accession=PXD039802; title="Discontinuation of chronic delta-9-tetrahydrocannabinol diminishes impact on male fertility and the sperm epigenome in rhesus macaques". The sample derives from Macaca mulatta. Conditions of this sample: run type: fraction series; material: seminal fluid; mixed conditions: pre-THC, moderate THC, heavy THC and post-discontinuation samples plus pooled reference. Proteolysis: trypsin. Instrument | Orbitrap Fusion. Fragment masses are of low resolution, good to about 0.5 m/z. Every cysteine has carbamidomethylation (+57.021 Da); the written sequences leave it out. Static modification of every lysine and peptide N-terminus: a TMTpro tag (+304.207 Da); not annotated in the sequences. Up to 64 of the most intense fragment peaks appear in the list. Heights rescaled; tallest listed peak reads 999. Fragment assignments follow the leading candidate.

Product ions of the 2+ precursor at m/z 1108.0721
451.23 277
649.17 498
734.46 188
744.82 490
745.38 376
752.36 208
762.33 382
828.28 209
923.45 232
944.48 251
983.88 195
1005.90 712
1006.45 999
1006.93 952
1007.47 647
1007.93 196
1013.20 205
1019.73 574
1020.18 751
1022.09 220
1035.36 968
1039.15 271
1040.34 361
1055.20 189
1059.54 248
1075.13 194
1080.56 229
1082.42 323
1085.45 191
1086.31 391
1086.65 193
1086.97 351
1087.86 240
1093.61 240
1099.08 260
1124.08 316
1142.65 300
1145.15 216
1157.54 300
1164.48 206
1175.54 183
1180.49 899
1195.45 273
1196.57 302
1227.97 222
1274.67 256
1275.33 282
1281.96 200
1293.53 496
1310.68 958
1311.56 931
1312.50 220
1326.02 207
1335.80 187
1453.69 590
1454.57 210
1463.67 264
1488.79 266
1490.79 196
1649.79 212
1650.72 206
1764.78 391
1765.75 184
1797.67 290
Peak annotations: b6 1035.36; y8 1180.49; y10 1453.69; b3 649.17; y9 1293.53; b13 1764.78; b4 762.33; y13 1797.67; y1 451.23; b10 1463.67; prec-H2O++ 1099.08; b12 1649.79; y10 iso1 1454.57; y4 752.36; b12 iso1 1650.72; a4 or y4-H2O 734.46; b9 1335.80; b13 iso1 1765.75
Interpretation: LCALCIGNEQGEDK
Confidence in the match: 0.99
Could also be: none found
Modifications: only the fixed ones
Molecular formula: C80[13C]14H157N21[15N]4O31S2
Calculated monoisotopic mass: 2214.1270 Da
Error: +1.2 ppm
Share of listed intensity explained: 29%
Bonds covered: 9 of 13
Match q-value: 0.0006
Precursor neutral mass: 2214.130 Da
Specificity: one end was not made by the enzyme
Residues whose order the peaks leave open: C2-A3, G7-E9, G11-E12